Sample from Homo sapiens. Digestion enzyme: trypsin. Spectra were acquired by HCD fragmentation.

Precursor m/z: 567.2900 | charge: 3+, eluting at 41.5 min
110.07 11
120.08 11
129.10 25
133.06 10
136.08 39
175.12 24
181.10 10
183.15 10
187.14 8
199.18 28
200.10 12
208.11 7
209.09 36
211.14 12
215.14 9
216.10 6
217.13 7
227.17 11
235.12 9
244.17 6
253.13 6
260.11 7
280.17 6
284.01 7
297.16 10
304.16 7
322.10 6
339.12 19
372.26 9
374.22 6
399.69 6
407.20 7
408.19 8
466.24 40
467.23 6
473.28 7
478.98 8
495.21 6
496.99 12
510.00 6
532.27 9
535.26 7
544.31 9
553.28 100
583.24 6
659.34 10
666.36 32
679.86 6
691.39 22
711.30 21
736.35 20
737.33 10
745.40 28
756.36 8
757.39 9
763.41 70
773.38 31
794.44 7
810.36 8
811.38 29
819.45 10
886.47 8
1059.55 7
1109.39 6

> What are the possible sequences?
(pyro)-QPAQSQNLSPLSGFSR
Reliability: 90%
Other possibilities: none found

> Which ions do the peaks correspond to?
120.08: Imm-F, 175.12: y1, 181.10: a2, 183.15: int(PL-CO), 200.10: int(AQ), 209.09: b2, 211.14: int(PL), 216.10: int(QS), 297.16: int(PAQ), 408.19: b4, 466.24: y4, 535.26: y5-H2O, 553.28: y5, 666.36: y6, 737.33: b7, 745.40: y7-H2O, 763.41: y7

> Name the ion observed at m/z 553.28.
mz=553.28; ion=y5; description=the last 5 residues (SGFSR), charge 1+